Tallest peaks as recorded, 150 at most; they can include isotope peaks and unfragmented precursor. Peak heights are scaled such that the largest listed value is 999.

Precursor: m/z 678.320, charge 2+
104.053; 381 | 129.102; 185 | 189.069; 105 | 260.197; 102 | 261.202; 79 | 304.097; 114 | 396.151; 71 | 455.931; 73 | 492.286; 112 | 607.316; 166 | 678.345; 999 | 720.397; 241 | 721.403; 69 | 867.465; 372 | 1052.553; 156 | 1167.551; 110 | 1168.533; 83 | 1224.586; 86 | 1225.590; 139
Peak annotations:
260.197,y2 +IK
492.286,y4 +TM
607.316,y5 +D
720.397,y6 +I
867.465,y7 +F
1052.553,y9 +GQ
1224.586,y11 +GD
189.069,b2 +MG
304.097,b3 +D
129.102,y1-H2O
104.053,M immonium
721.403,y6 M+1
Proposed peptides:
1. MGDGQFIDTMIK	0.99
Mods: none | Elemental formula: C58H94N14O19S2 | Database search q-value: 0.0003 | Protein: Acetyl-CoA acetyltransferase (CPZ25_015195, A0A4V1GMA6) | Precursor neutral mass: 1354.625 Da | Residues the ladder does not order: G4-Q5, T9-M10, I11-K12

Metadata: Taxonomy: Eubacterium maltosivorans. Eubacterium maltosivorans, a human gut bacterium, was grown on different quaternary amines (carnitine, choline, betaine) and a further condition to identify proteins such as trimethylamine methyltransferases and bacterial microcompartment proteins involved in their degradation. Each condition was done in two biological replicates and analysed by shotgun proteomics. The sample: material: cells; medium: basal medium with 2.5 g/L peptone and 2.5 g/L yeast extract; treatment: carnitine; dose: 20 mM; time: late exponential phase. The digestion used trypsin. The spectra come from Orbitrap Exploris 480, and fragmentation was by HCD.